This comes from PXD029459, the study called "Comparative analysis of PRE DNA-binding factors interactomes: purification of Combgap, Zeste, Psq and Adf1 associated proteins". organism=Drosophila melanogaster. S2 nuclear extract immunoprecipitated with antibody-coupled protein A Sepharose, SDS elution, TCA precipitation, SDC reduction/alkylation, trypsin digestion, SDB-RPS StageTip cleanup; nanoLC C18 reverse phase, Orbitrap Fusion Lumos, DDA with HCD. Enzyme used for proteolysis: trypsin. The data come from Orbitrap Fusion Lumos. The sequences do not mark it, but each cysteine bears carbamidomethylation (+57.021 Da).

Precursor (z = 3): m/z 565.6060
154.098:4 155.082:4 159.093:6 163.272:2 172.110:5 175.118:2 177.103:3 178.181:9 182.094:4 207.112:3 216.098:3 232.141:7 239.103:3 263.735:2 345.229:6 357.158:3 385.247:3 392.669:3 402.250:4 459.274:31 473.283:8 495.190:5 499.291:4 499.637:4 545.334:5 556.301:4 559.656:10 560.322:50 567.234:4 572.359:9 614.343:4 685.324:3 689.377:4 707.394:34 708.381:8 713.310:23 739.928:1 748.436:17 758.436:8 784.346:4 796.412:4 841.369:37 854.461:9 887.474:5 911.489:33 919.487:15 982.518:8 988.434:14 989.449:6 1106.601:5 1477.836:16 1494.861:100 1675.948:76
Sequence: HNNEAFAGFFSQIGR
Estimated confidence: high, 99%
Competing matches: none in contention
Mods: none
Formula: C76H107N23O22
Mass error: +0.0 ppm
Share of listed intensity explained: 40%
Backbone bonds with an ion: 10 of 14
Protein's organism: Drosophila melanogaster
Peak annotations: 560.322 -> y_5+ | 841.369 -> b_8+ | 707.394 -> y_6+ | 911.489 -> y_8+ | 713.310 -> b_6+ | 988.434 -> b_9+ | 854.461 -> y_7+ | 473.283 -> y_4+ | 982.518 -> y_9+ | 232.141 -> y_2+ | 345.229 -> y_3+ | 495.190 -> b_4+ | 784.346 -> b_7+ | 689.377 -> y_6-H2O+ | 556.301 -> y_10-H2O++ | 239.103 -> b_4-H2O++ | 392.669 -> b_7++ | 357.158 -> b_6++ | 175.118 -> y_1+